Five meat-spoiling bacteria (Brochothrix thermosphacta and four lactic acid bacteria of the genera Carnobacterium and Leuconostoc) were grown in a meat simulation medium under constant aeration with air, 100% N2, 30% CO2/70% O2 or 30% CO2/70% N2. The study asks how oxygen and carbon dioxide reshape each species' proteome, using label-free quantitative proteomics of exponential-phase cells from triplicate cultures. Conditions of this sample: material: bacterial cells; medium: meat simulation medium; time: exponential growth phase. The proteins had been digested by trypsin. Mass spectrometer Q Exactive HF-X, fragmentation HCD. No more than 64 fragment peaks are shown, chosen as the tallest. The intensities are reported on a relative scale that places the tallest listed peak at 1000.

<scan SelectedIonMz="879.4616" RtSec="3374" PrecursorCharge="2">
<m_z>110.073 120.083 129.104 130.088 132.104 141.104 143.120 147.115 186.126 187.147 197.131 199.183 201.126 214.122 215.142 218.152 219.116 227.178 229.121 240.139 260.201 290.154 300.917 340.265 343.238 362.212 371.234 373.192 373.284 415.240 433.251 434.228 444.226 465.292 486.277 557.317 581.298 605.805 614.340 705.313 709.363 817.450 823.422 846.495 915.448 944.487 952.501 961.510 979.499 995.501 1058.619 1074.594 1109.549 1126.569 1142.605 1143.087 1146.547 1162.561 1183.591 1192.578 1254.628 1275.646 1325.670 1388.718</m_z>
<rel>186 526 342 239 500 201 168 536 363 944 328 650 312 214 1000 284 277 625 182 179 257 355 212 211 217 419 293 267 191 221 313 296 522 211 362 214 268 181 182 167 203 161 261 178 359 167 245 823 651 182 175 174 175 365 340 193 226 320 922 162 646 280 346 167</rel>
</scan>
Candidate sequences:
* TIFAAAGFVGNGAFSEAK	99%
Monoisotopic mass: 1756.8784 Da
Error: +17.2 ppm
Cleavages seen: 12 of 17
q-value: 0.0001
Order taken from the database: T1-I2, V9-N11, G12-A13, S15-E16
Assignments:
mz,ion
120.083,immonium F
129.104,y1-H2O
130.088,y1-NH3
147.115,y1
187.147,a2
197.131,b2-H2O
201.126,y2-NH3
214.122,int AAA
215.142,b2
218.152,y2
219.116,int FA
290.154,int FAA
362.212,b3
415.240,b4-H2O
433.251,b4
434.228,y4
486.277,b5-H2O
557.317,b6-H2O
581.298,y5
614.340,b7-H2O
709.363,y7
979.499,y10
1109.549,y11-NH3
1126.569,y11
1183.591,y12
1254.628,y13
1325.670,y14